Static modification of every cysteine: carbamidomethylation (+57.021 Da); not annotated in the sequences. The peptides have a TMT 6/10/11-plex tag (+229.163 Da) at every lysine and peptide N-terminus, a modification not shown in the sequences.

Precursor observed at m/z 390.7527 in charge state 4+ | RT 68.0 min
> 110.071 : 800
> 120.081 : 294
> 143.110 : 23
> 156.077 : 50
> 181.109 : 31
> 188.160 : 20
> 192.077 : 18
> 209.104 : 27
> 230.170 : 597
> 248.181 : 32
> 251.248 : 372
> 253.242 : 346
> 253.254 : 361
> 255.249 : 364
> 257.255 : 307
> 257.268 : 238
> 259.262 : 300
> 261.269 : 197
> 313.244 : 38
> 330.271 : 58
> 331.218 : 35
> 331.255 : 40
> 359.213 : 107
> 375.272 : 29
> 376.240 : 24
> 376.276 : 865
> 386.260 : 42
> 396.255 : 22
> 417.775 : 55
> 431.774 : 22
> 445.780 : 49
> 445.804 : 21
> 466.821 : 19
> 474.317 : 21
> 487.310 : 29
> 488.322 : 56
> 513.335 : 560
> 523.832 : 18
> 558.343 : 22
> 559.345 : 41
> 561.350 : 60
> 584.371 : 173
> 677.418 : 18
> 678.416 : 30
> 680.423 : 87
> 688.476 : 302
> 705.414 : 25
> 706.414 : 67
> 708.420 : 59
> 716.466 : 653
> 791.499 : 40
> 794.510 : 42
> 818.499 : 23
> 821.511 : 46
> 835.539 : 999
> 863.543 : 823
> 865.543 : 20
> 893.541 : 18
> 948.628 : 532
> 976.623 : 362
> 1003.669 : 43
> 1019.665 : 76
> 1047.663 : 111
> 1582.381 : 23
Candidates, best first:
#1 EKFIAHK 0.99
Calculated monoisotopic mass: 1558.9804 Da
Intensity explained: 66%
Backbone bonds with an ion: 6 of 6
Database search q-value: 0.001
Observed mass: 1558.982 Da
Residues whose order the peaks leave open: none
Fragment ions:
> 110.071 : 800 [Imm-H]
> 120.081 : 294 [Imm-F]
> 143.110 : 23 [n/a]
> 156.077 : 50 [n/a]
> 181.109 : 31 [int. AH-CO]
> 188.160 : 20 [n/a]
> 192.077 : 18 [n/a]
> 209.104 : 27 [int. AH]
> 230.170 : 597 [whole tag]
> 248.181 : 32 [n/a]
> 251.248 : 372 [n/a]
> 253.242 : 346 [n/a]
> 253.254 : 361 [n/a]
> 255.249 : 364 [n/a]
> 257.255 : 307 [n/a]
> 257.268 : 238 [n/a]
> 259.262 : 300 [n/a]
> 261.269 : 197 [n/a]
> 313.244 : 38 [n/a]
> 330.271 : 58 [n/a]
> 331.218 : 35 [a1]
> 331.255 : 40 [n/a]
> 359.213 : 107 [b1]
> 375.272 : 29 [n/a]
> 376.240 : 24 [n/a]
> 376.276 : 865 [y1]
> 386.260 : 42 [n/a]
> 396.255 : 22 [n/a]
> 417.775 : 55 [n/a]
> 431.774 : 22 [n/a]
> 445.780 : 49 [n/a]
> 445.804 : 21 [n/a]
> 466.821 : 19 [n/a]
> 474.317 : 21 [n/a]
> 487.310 : 29 [n/a]
> 488.322 : 56 [n/a]
> 513.335 : 560 [y2]
> 523.832 : 18 [n/a]
> 558.343 : 22 [n/a]
> 559.345 : 41 [n/a]
> 561.350 : 60 [n/a]
> 584.371 : 173 [y3]
> 677.418 : 18 [n/a]
> 678.416 : 30 [n/a]
> 680.423 : 87 [y4-NH3]
> 688.476 : 302 [a2]
> 705.414 : 25 [n/a]
> 706.414 : 67 [n/a]
> 708.420 : 59 [n/a]
> 716.466 : 653 [b2]
> 791.499 : 40 [n/a]
> 794.510 : 42 [n/a]
> 818.499 : 23 [n/a]
> 821.511 : 46 [n/a]
> 835.539 : 999 [a3]
> 863.543 : 823 [b3]
> 865.543 : 20 [n/a]
> 893.541 : 18 [n/a]
> 948.628 : 532 [a4]
> 976.623 : 362 [b4]
> 1003.669 : 43 [n/a]
> 1019.665 : 76 [a5]
> 1047.663 : 111 [b5]
> 1582.381 : 23 [n/a]

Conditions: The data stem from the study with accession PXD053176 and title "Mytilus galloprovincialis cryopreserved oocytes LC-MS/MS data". Origin (species): Mytilus galloprovincialis. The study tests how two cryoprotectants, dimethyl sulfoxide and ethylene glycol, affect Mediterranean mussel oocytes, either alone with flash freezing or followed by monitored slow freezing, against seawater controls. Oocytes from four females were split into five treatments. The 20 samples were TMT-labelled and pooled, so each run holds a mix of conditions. The sample: material: oocytes; multiplexed conditions: seawater control, DMSO 1.5 M, ethylene glycol 1.5 M, each cryoprotectant with flash freezing or monitored slow freezing; fraction: 7. The digesting enzyme was trypsin. The data come from LTQ Orbitrap Elite.